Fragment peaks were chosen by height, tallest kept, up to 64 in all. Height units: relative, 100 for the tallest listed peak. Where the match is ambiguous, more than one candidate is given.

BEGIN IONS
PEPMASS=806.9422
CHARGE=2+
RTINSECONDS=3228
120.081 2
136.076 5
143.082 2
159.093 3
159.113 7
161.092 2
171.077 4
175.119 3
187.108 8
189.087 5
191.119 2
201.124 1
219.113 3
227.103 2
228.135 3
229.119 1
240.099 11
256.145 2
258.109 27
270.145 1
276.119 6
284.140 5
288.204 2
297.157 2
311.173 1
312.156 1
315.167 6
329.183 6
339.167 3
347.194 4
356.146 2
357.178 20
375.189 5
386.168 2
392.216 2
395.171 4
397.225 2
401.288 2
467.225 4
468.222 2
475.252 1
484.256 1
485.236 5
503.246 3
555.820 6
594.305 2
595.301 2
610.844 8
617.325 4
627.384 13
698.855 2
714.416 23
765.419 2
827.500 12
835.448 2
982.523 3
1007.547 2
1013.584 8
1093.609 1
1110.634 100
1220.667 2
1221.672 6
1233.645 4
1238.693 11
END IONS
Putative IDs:
1. STSVQPWLSPELLR	99%
Mods: none
Chemical formula: C73H117N19O22
Theoretical neutral mass: 1611.8621 Da
Share of listed intensity explained: 80%
Bonds covered: 11 of 13
Protein match: STE20-related kinase adapter protein beta (STRADB, Q9C0K7)
Position in protein: 226-239
Fragment assignments:
* 159.09 = imm W
* 159.11 = internal-SV-28
* 161.09 = a2
* 171.08 = b2-18
* 175.12 = y1
* 187.11 = internal-SV
* 189.09 = b2
* 201.12 = internal-LS
* 227.10 = internal-PE
* 228.14 = internal-VQ
* 256.15 = internal-PW-28
* 258.11 = b3-18
* 276.12 = b3
* 284.14 = internal-PW
* 288.20 = y2
* 297.16 = internal-SVQ-18
* 315.17 = internal-SVQ
* 347.19 = a4
* 357.18 = b4-18
* 375.19 = b4
* 397.23 = internal-PWL
* 401.29 = y3
* 475.25 = a5
* 484.26 = internal-PWLS
* 485.24 = b5-18
* 503.25 = b5
* 555.82 = y9^2
* 610.84 = y10-18^2
* 627.38 = y5
* 714.42 = y6
* 827.50 = y7
* 1013.58 = y8
* 1093.61 = y9-17
* 1110.63 = y9
* 1221.67 = y10-17
* 1238.69 = y10

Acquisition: Sample origin: Homo sapiens. The fragments were produced by HCD.